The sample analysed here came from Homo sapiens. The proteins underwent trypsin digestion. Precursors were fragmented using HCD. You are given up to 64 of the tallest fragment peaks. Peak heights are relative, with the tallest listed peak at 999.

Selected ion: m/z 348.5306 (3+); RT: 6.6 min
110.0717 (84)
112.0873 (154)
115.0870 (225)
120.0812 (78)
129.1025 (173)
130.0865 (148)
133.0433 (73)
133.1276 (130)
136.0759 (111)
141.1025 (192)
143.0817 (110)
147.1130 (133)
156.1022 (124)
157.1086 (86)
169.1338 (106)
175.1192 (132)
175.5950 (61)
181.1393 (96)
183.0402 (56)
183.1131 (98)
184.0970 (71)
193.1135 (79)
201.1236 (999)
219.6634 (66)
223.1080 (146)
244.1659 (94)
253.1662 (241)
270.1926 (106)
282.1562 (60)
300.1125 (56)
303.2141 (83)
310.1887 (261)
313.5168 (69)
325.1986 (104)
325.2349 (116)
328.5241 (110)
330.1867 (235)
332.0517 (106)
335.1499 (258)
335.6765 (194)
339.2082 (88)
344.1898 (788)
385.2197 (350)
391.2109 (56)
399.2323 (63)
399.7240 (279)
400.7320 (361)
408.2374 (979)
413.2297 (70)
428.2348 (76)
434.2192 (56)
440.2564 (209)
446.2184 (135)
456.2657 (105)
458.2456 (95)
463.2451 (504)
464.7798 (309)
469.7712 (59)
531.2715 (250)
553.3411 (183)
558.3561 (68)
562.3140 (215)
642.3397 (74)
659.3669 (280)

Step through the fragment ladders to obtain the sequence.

Precursor: m/z 348.5306; charge: 3+; neutral mass: 1042.570 Da.

The y ions, taken from the C-terminus, build up from water plus a proton (19.018):
y1 147.1130: +128.0952 = K
y2 303.2141: +156.1011 = R
y3 463.2451: +160.0310 = C(+57.02)
y4 562.3140: +99.0689 = V
y5 659.3669: +97.0529 = P
The gap from the last y ion to the whole peptide (MH+) is 384.21, which corresponds to a gap that this step does not resolve

What the steps support is [384.21 Da]PVC(cam)RK; they leave the rest open.

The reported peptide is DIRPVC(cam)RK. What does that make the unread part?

384.21 Da is DIR, whose residues add up to 384.212.
The whole peptide comes to 1042.571 Da, against 1042.570 measured.

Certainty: firm, 99%
Identified fragments: 112.0873 imm R-NH3 | 129.1025 y1-H2O | 130.0865 y1-NH3 | 133.0433 imm C(cam) | 147.1130 y1 | 193.1135 b3++ | 201.1236 a2 | 270.1926 int(IR) | 303.2141 y2 | 310.1887 y7+++ | 330.1867 y5++ | 385.2197 b3 | 399.7240 y6-NH3++ | 408.2374 y6++ | 446.2184 y3-NH3 | 456.2657 y7-NH3++ | 463.2451 y3 | 464.7798 y7++ | 562.3140 y4 | 642.3397 y5-NH3 | 659.3669 y5